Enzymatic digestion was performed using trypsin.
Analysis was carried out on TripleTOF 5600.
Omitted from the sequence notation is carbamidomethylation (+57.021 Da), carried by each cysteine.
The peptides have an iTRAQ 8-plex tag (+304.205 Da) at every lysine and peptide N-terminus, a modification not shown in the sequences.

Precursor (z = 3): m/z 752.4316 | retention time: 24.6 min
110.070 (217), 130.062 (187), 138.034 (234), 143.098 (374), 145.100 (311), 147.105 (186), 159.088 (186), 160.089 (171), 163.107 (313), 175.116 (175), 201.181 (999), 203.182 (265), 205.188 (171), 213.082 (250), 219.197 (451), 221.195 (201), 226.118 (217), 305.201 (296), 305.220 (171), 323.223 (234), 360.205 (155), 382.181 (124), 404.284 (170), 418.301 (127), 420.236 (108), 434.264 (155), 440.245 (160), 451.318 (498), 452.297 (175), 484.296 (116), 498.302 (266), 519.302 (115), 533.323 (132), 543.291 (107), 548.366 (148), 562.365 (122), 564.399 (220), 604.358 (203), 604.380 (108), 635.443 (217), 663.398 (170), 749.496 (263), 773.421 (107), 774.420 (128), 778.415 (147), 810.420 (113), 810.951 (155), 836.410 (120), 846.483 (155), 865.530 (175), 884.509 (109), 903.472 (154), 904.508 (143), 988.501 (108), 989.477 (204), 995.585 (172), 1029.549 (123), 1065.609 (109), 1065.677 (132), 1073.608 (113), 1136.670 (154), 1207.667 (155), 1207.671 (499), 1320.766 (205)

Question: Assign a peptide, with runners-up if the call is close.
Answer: EKEPDIWNAIK (very strong, 99%)

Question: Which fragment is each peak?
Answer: b5 at 1207.671, y1 at 451.318, b3++ at 498.302, y4 at 749.496, y2 at 564.399, y3 at 635.443, b6 at 1320.766, b3 at 995.585, b8++ at 810.951